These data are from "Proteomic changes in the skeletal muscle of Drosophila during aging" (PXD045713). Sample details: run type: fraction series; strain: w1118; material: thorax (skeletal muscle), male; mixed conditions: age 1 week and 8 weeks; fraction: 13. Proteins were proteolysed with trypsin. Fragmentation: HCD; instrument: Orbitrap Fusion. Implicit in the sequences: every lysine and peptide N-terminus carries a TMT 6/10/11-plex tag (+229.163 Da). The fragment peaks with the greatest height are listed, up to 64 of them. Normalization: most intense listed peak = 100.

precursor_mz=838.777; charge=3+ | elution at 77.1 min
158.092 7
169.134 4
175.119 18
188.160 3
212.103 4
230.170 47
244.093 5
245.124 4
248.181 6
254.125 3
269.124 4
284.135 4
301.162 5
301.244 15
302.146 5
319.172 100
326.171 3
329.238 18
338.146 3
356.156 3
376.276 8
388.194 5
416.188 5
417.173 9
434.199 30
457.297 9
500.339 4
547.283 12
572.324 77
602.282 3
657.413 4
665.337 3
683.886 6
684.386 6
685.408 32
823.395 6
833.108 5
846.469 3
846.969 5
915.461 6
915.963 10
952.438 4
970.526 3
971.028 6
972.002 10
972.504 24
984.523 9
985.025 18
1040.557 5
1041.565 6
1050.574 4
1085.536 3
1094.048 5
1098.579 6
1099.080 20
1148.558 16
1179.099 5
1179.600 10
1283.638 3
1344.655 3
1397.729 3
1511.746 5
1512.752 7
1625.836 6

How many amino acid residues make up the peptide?
Number of residues: 21.

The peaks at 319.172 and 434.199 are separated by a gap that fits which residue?
The step is 115.027; aspartate (D) has residue mass 115.027 and matches it.

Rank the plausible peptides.
1) VQDIPNGSIGRPVEFEIDGSR, 99%

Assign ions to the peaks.
158.09	y1-NH3
175.12	y1
212.10	internal PN
230.17	tag ion
244.09	internal QD
245.12	y2-NH3
269.12	internal PNG
301.16	y3-H2O
301.24	a1
302.15	y3-NH3
319.17	y3
326.17	internal DIP
329.24	b1
356.16	internal PNGS
416.19	y4-H2O
417.17	y4-NH3
434.20	y4
457.30	b2
547.28	y5
572.32	b3
602.28	internal PVEFE
657.41	a4
683.89	b11(2+)
684.39	b11(2+) iso1
685.41	b4
823.40	y7
833.11	precursor-NH3(3+)
846.47	b14(2+)
846.97	b14(2+) iso1
915.46	y17(2+)
915.96	y17(2+) iso1
952.44	y8
972.00	y18(2+)
972.50	y18(2+) iso1
984.52	b16(2+)
985.03	b16(2+) iso1
1040.56	b8
1041.57	b8 iso1
1098.58	b18(2+)
1148.56	y10
1344.66	y12-NH3

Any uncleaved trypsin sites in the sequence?
It has none.

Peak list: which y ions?
y1, y3, y4, y5, y7, y8, y10, y17 and y18.

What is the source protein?
Jitterbug, isoform N (jbug, A0A0B4KFF9), residues 1124 to 1144.